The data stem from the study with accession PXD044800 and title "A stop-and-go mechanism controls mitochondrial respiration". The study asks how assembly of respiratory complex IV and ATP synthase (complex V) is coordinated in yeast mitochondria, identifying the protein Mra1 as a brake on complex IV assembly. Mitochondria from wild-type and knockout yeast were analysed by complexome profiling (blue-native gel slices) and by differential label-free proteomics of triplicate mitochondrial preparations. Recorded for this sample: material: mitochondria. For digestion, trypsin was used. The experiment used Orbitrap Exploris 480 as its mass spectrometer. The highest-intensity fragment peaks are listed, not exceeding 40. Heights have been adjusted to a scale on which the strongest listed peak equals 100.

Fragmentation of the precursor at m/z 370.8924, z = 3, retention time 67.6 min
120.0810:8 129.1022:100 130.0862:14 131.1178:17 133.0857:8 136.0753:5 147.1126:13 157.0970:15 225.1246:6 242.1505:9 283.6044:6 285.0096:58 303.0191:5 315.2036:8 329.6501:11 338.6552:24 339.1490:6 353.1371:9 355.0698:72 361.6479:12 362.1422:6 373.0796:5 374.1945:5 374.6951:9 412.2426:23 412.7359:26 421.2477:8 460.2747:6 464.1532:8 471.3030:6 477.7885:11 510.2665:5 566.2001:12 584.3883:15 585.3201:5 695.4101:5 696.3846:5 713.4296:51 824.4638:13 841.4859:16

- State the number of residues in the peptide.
  10 residues.

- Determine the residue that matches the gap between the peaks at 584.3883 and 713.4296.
  The distance between the peaks is 129.0413, which fits the residue mass of glutamate (E), 129.0426.

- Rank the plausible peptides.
  GVLQEIRPAK
Confidence: firm

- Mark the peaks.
  m/z 129.10: a2
m/z 713.43: y6
m/z 412.74: y7-NH3^2+
m/z 412.24: y7-H2O^2+
m/z 841.49: y7
m/z 157.10: b2
m/z 584.39: y5
m/z 130.09: y1-NH3
m/z 147.11: y1
m/z 824.46: y7-NH3
m/z 477.79: y8^2+
m/z 242.15: internal LQ
m/z 421.25: y7^2+
m/z 315.20: y3
m/z 471.30: y4

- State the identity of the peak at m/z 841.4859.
  m/z 841.4859 is due to y7, that is, the last 7 residues (QEIRPAK), charge 1+.

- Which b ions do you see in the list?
  b2.